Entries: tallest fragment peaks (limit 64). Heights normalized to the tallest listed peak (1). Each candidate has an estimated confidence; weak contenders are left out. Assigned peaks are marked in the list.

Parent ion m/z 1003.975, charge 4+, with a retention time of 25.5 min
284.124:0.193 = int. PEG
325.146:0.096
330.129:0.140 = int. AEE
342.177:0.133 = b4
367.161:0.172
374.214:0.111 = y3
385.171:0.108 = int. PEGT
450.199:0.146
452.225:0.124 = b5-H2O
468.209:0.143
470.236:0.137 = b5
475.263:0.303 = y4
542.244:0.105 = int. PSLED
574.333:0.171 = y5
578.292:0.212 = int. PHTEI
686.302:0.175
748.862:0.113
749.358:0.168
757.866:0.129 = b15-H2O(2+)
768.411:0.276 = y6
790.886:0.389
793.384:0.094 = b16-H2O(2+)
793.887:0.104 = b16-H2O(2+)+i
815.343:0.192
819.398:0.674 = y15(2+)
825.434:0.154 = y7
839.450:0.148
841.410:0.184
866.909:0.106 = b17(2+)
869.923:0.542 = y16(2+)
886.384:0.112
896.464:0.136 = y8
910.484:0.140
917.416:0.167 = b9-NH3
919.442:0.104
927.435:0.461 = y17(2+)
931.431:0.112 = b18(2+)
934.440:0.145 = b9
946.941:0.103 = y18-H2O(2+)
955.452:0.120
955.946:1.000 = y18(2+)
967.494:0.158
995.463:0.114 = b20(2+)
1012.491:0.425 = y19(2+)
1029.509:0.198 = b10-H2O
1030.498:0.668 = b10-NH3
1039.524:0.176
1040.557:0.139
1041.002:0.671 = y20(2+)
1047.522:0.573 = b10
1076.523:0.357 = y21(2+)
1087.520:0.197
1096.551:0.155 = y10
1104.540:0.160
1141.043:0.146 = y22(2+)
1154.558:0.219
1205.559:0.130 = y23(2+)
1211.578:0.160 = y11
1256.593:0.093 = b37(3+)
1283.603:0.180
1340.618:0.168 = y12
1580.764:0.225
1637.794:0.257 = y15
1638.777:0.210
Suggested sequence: QAAAQPHTEIPEGTTAEEAGIGDTPSLEDEAAGH(cam)VTQAR (confidence 0.40) or QAAAQPHTEIPEGTTAEEAGIGDTPSLEDE(cam)AAGHVTQAR (confidence 0.10) or QAAAQPHTEIPEGTTAEEAGIGDTPSLED(cam)EAAGHVTQAR (confidence 0.10) or QAAAQPHTEIPEGTTAEEAGIGDTPSLE(cam)DEAAGHVTQAR (confidence 0.05)
Too few site-determining ions to place the modification firmly.

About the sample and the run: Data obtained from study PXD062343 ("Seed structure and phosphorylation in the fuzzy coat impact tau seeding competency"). The material is from Homo sapiens. Recorded for this sample: treatment: GSK3 beta + SAPK4 (MAPK13) + CK1 delta kinases. Protease used: trypsin. Precursors were fragmented using HCD; instrument: Orbitrap Exploris 480.